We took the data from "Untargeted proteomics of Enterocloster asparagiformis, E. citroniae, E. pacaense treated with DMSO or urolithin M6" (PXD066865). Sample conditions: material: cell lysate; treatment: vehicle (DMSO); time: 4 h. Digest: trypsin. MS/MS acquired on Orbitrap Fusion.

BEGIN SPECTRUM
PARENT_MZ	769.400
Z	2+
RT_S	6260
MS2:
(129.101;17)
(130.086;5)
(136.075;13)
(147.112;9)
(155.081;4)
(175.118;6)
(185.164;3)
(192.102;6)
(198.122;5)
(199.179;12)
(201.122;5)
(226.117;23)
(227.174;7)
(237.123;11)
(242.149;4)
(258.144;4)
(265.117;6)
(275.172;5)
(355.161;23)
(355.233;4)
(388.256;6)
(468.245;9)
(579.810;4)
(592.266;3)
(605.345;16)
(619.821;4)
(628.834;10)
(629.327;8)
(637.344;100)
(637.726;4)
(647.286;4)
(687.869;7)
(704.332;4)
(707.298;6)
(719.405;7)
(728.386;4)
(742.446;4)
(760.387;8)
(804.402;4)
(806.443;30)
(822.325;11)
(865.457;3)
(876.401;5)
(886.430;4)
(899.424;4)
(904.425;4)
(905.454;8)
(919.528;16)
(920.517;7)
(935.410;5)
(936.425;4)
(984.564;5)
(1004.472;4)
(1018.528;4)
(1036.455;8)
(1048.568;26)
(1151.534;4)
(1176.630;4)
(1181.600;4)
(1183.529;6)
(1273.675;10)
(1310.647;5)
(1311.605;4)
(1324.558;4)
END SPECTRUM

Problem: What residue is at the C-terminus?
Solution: Lysine, K.

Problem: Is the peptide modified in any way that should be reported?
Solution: Yes. To report: oxidation on M9.

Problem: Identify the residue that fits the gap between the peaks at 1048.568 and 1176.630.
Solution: The two peaks differ by 128.062; this matches glutamine (Q), residue mass 128.059.

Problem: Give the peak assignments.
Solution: [(637.344, "y11++"), (806.443, "y7+"), (1048.568, "y9+"), (226.117, "internal PQ"), (355.161, "internal PQE"), (129.101, "y1-H2O+"), (605.345, "y11-CH4SO++"), (919.528, "y8+"), (136.075, "Imm-Y"), (237.123, "a2+"), (1273.675, "y11+"), (628.834, "y11-NH3++"), (468.245, "internal PQEI"), (147.112, "y1+"), (760.387, "precursor-H2O++"), (719.405, "y6+"), (687.869, "y12++"), (265.117, "b2+"), (388.256, "y3+"), (201.122, "internal IS"), (130.086, "y1-NH3+"), (198.122, "internal PQ-CO"), (275.172, "y2+"), (742.446, "y7-CH4SO+"), (1176.630, "y10+"), (242.149, "internal LQ"), (258.144, "y2-NH3+"), (579.810, "y10-H2O++")]

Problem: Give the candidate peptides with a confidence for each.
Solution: YTPQEISAM(ox)ILQK
Est. probability: 99%
Probably mixed in: LLQFTLDDGSGTDR [z=2] - y1+ 175.118, b2+ 227.174, b3+ 355.233, y6+ 592.266, y7+ 707.298, y8+ 822.325, y9+ 935.410, y10+ 1036.455, y11+ 1183.529